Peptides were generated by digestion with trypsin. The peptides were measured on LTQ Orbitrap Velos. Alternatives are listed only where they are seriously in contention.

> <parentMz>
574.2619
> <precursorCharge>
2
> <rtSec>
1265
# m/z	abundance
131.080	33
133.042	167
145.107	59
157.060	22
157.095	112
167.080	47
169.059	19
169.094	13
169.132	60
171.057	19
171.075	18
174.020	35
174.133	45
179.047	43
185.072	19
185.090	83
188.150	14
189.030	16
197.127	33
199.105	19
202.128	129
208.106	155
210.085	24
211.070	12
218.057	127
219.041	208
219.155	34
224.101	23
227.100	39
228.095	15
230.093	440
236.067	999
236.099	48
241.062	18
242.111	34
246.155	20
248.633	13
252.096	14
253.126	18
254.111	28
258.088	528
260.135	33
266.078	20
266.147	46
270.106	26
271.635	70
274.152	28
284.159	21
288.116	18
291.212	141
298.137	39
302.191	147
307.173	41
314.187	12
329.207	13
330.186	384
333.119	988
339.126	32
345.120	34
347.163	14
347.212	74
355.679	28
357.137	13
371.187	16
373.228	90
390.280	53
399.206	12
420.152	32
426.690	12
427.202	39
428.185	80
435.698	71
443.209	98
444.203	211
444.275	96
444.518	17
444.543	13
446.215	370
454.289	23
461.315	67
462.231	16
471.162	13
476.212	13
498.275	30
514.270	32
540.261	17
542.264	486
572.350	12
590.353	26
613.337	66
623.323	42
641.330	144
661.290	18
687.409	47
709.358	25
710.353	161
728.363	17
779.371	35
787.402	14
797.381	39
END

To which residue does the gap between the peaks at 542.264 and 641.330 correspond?
The interval measures 99.066 and matches valine (V), residue mass 99.068.

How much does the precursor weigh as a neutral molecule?
In daltons, 1146.509, from (m/z − 1.00728) × 2.

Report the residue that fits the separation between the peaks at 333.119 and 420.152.
The step is 87.033; serine (S) has residue mass 87.032 and matches it.

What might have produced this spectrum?
1. (+144.10)-GQDPVSSPC(+57.02)G: 99%

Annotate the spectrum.
236.07 -> y2 | 333.12 -> y3 | 258.09 -> internal-PC(+57.02) | 542.26 -> b4 | 230.09 -> internal-PC(+57.02)-CO | 330.19 -> b2 | 133.04 -> immonium C(cam) | 710.35 -> b6-H2O | 302.19 -> a2 | 641.33 -> b5 | 202.13 -> b1 | 218.06 -> y2-H2O | 157.10 -> internal-SP-CO | 185.09 -> internal-SP | 428.19 -> b3-NH3 | 613.34 -> a5 | 169.13 -> internal-PV-CO | 145.11 -> whole tag | 167.08 -> internal-SP-H2O | 266.15 -> internal-PVS-H2O | 174.13 -> a1 | 623.32 -> b5-H2O | 427.20 -> b3-H2O | 797.38 -> b7-H2O | 345.12 -> internal-SPC(+57.02) | 197.13 -> internal-PV | 420.15 -> y4 | 514.27 -> a4 | 284.16 -> internal-PVS | 728.36 -> b6 | 371.19 -> internal-PVSS

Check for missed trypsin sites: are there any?
Zero missed sites.